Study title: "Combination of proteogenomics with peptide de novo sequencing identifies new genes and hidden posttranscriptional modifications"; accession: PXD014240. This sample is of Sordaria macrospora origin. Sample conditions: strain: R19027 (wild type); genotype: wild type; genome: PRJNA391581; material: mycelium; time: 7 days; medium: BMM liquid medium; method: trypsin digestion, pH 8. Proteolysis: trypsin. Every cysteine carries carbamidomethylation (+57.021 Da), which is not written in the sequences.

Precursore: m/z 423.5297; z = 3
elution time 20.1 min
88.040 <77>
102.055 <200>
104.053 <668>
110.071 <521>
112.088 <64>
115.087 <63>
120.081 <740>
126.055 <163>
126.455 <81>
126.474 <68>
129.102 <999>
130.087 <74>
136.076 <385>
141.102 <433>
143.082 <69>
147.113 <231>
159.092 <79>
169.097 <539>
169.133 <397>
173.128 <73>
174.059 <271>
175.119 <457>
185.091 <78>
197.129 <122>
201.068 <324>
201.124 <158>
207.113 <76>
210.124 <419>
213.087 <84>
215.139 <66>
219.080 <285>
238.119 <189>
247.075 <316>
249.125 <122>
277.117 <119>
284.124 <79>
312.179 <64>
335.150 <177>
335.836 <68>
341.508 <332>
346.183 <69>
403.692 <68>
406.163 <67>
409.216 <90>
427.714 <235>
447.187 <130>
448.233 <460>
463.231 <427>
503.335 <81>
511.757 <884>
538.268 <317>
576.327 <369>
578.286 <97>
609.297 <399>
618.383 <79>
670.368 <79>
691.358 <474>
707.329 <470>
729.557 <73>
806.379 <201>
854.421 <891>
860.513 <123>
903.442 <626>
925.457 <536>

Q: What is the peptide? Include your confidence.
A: MDPAYDKICR
Probability correct: 99%

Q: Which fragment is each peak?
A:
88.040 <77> D immonium
102.055 <200> unassigned
104.053 <668> M immonium
110.071 <521> unassigned
112.088 <64> R-NH3 immonium
115.087 <63> unassigned
120.081 <740> unassigned
126.055 <163> unassigned
126.455 <81> unassigned
126.474 <68> unassigned
129.102 <999> unassigned
130.087 <74> unassigned
136.076 <385> Y immonium
141.102 <433> unassigned
143.082 <69> unassigned
147.113 <231> unassigned
159.092 <79> unassigned
169.097 <539> unassigned
169.133 <397> unassigned
173.128 <73> unassigned
174.059 <271> unassigned
175.119 <457> y1
185.091 <78> unassigned
197.129 <122> unassigned
201.068 <324> unassigned
201.124 <158> unassigned
207.113 <76> unassigned
210.124 <419> unassigned
213.087 <84> unassigned
215.139 <66> unassigned
219.080 <285> a2
238.119 <189> unassigned
247.075 <316> b2
249.125 <122> unassigned
277.117 <119> unassigned
284.124 <79> internal DPA
312.179 <64> unassigned
335.150 <177> y2
335.836 <68> unassigned
341.508 <332> y8^3
346.183 <69> y5^2
403.692 <68> unassigned
406.163 <67> unassigned
409.216 <90> unassigned
427.714 <235> y6^2
447.187 <130> internal DPAY
448.233 <460> y3
463.231 <427> y7^2
503.335 <81> unassigned
511.757 <884> y8^2
538.268 <317> unassigned
576.327 <369> y4
578.286 <97> unassigned
609.297 <399> unassigned
618.383 <79> unassigned
670.368 <79> unassigned
691.358 <474> y5
707.329 <470> unassigned
729.557 <73> unassigned
806.379 <201> unassigned
854.421 <891> y6
860.513 <123> unassigned
903.442 <626> unassigned
925.457 <536> y7